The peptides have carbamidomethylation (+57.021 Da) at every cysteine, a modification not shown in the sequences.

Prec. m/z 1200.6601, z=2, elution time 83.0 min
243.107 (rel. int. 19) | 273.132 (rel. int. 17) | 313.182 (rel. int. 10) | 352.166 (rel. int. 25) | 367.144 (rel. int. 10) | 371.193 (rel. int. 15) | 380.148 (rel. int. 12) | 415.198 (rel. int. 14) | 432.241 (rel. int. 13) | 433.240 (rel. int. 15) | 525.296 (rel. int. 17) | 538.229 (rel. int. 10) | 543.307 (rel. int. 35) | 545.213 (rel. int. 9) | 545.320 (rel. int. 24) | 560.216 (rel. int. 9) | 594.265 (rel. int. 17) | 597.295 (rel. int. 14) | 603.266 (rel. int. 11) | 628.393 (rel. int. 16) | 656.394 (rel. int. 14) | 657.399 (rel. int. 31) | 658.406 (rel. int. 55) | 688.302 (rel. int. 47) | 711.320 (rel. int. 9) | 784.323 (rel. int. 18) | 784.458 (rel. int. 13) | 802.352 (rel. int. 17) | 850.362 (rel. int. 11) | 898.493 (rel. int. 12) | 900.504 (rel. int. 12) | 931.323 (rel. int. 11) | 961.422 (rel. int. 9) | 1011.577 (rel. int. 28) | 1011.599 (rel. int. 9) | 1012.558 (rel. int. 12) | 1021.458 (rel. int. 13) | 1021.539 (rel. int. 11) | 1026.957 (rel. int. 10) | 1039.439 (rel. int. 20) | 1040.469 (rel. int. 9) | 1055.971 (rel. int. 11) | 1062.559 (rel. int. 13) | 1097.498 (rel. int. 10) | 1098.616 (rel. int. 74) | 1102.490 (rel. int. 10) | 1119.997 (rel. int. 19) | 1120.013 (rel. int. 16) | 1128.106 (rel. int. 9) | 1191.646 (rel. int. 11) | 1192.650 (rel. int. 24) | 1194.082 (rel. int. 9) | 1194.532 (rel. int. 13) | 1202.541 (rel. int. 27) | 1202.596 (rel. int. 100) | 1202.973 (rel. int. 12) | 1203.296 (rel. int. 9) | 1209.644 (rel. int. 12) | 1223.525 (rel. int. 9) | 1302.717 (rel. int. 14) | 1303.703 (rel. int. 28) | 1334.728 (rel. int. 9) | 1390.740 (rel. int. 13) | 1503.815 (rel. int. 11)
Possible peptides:
1. STVAALLQNLYQPTGGQLLLDGK [0.90]
Elemental formula: C107H178N28O34
Calculated mass: 2399.3060 Da
Matched intensity: 32%
Backbone bonds with an ion: 10 of 22
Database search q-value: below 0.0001
Source protein: Antigen peptide transporter 1 (TAP1, Q03518)
Position in protein: 545-567
Species: Homo sapiens
Order not fixed by the main ion series: S1-L6, Y11-Q12, P13-T14, G15-Q17, L20-K23
Explained peaks: y11 = 1098.616 | y6 = 658.406 | b6 = 543.307 | b10 = 1011.577 | y5 = 545.320 | int(GGQ) = 243.107 | b6-H2O = 525.296 | b7 = 656.394 | b12 = 1302.717 | y4 = 432.241 | b8 = 784.458 | y19-H2O²⁺ = 1012.558 | b9 = 898.493 | y9 = 900.504 | y12-NH3 = 1209.644 | parent-H2O²⁺ = 1191.646

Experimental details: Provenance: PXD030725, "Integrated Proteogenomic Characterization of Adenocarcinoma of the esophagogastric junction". The sample was taken from Homo sapiens. Sample conditions: material: esophagogastric junction tissue. Proteolysis was carried out with trypsin. Instrument = autoflex.